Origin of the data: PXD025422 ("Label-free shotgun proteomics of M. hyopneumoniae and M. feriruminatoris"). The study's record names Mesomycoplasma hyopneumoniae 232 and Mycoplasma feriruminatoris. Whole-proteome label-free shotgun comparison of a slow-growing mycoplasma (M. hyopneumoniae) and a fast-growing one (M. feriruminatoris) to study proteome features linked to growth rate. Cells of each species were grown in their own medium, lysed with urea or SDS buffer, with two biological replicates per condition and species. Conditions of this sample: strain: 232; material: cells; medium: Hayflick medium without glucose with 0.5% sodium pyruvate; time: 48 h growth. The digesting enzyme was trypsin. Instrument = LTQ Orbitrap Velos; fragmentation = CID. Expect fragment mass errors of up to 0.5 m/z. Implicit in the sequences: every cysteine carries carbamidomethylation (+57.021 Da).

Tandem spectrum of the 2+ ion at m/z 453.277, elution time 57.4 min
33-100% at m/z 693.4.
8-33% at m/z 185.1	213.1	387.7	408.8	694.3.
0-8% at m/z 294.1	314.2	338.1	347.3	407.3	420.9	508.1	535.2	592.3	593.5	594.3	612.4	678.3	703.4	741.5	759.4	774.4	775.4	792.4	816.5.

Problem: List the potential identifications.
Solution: LVTGQIFK, probability 0.99

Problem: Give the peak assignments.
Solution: y2+ (294.1), y3+ (407.3), y5+ (592.3), y6+ (693.4), y6++ (347.3), y7+ (792.4), b2+ (213.1), b3+ (314.2), b6+ (612.4), b7+ (759.4), y6-H2O++ (338.1), y7-H2O+ (774.4), y7-H2O++ (387.7), b6-H2O+ (594.3), b7-H2O+ (741.5), a2+ (185.1), y5+ M+1 (593.5), y6+ M+1 (694.3)

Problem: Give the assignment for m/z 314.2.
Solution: The peak at m/z 314.2 is assigned to b3+, which represents the first 3 residues (LVT), charge 1+.